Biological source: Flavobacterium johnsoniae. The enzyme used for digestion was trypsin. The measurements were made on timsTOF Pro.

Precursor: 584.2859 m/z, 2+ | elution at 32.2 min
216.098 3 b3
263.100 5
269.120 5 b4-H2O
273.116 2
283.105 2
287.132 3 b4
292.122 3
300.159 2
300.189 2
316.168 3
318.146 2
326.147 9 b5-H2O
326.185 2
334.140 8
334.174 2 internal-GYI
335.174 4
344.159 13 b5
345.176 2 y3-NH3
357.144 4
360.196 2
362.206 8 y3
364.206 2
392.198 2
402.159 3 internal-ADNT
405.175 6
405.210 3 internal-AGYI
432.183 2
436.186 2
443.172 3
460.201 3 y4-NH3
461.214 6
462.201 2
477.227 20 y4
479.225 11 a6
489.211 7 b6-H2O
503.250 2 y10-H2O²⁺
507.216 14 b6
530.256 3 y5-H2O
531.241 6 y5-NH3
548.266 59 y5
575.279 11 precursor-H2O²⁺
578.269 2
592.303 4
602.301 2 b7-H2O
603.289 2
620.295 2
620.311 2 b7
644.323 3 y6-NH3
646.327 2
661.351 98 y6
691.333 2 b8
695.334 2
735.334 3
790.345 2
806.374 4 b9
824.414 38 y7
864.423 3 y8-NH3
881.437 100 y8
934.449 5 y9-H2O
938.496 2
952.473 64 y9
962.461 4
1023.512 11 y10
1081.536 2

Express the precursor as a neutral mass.
A neutral mass of 1166.557 Da follows from (m/z − 1.00728) × 2.

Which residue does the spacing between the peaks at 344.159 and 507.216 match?
The step is 163.057; tyrosine (Y) has residue mass 163.063 and matches it.

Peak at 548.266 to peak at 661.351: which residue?
A residue mass of 113.084, that of leucine or isoleucine (L/I), matches the observed gap of 113.085.

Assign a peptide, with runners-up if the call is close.
SGAAGYIADNTK
Conf.: 0.99
Other possibilities: n/a

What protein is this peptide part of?
Susd and RagB outer membrane lipoprotein (SAMN05444388_10227, A0A1M5IBB6), residues 389 to 400.

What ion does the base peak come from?
The peak at m/z 881.437 is y8: the last 8 residues (GYIADNTK), charge 1+.